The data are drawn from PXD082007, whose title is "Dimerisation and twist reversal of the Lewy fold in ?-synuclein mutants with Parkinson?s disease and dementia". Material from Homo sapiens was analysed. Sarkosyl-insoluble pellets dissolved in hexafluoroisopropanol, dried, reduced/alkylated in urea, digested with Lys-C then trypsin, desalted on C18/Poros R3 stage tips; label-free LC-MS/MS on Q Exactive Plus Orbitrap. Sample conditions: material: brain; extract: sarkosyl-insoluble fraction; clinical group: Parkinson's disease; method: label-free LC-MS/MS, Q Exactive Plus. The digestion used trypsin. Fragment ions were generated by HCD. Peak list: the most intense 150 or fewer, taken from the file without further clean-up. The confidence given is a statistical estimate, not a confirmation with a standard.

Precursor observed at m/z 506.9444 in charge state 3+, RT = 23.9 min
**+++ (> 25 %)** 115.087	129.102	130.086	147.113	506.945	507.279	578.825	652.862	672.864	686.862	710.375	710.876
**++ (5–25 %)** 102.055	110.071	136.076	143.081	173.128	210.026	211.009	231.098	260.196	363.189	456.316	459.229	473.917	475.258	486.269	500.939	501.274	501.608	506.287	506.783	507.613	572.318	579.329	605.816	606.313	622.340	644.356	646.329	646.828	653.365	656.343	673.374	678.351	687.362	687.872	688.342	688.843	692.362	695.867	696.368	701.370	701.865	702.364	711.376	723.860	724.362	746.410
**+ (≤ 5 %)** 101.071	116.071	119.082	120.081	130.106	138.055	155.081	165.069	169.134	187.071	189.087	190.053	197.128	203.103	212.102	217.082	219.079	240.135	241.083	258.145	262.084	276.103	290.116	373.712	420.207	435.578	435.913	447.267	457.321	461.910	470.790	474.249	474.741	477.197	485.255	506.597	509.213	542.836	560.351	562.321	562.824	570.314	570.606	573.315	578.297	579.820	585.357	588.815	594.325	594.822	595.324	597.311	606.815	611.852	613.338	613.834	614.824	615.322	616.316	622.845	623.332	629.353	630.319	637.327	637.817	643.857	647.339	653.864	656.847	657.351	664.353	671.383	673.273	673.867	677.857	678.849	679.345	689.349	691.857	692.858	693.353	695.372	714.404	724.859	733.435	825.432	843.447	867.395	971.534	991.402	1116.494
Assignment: RNSTIVLRTDSEK, 95%
Precursor error: -3.2 ppm | Bond coverage: 7 of 12 | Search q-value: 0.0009 | Species: Homo sapiens | Precursor neutral mass: 1517.811 Da | Stretches of unproven order: R1-T4, L7-R8, T9-D10
Labelled peaks:
102.055,imm. E
129.102,y1-H2O
130.086,y1-NH3
130.106,y1-H2O isotope
147.113,y1
231.098,y4-NH3++
258.145,y2-H2O
363.189,y3
459.229,b4
470.790,b8++
486.269,internal LRTD
500.939,prec-H2O+++
501.274,prec-NH3+++
501.608,prec-NH3+++ isotope
506.945,prec+++
507.279,prec+++ isotope
507.613,prec+++ 2nd isotope
570.314,b10-NH3++
572.318,b5
578.825,b10++
579.329,b10++ isotope
613.338,b11-H2O++
613.834,b11-H2O++ isotope
622.340,b11++
622.845,b11++ isotope
671.383,b6
672.864,y12-H2O++
677.857,b12-H2O++
678.351,b12-NH3++
678.849,b12-NH3++ isotope
679.345,b12-NH3++ 2nd isotope
686.862,b12++
687.362,b12++ isotope